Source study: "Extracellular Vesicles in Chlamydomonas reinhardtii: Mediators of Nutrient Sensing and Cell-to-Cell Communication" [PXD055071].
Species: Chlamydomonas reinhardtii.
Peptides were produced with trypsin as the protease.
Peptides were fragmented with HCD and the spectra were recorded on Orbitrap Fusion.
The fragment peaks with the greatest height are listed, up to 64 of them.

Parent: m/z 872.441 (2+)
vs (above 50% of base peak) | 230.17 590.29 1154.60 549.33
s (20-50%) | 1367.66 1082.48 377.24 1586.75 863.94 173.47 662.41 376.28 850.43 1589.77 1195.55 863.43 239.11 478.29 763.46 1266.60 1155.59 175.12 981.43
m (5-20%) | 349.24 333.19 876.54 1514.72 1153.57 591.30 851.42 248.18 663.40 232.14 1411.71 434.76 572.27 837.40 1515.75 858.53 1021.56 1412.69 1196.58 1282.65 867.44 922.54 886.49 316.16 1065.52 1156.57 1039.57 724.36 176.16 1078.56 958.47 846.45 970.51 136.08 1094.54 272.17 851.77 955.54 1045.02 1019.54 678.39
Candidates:
1. (tmt)-FTAITLM(diox)DQETGR: 90%
Elemental formula: C71[13C]4H123N18[15N]O26S
Calculated monoisotopic mass: 1742.8712 Da
Bonds covered: 12 of 12
Protein's organism: Chlamydomonas reinhardtii
Fragment ions: y1 = 175.12, y2 = 232.14, y3 = 333.19, y5 = 590.29, y8 = 981.43, y9 = 1082.48, y10 = 1195.55, y11 = 1266.60, y12 = 1367.66, b1 = 377.24, b2 = 478.29, b3 = 549.33, b4 = 662.41, b5 = 763.46, b6 = 876.54, b7 = 1039.57, b8 = 1154.60, b9 = 1282.65, b10 = 1411.71, y3-NH3 = 316.16, y5-H2O = 572.27, b6-H2O = 858.53, b7-H2O = 1021.56, a1 = 349.24, precursor-H2O++ = 863.43, precursor-NH3++ = 863.94, tag ion = 230.17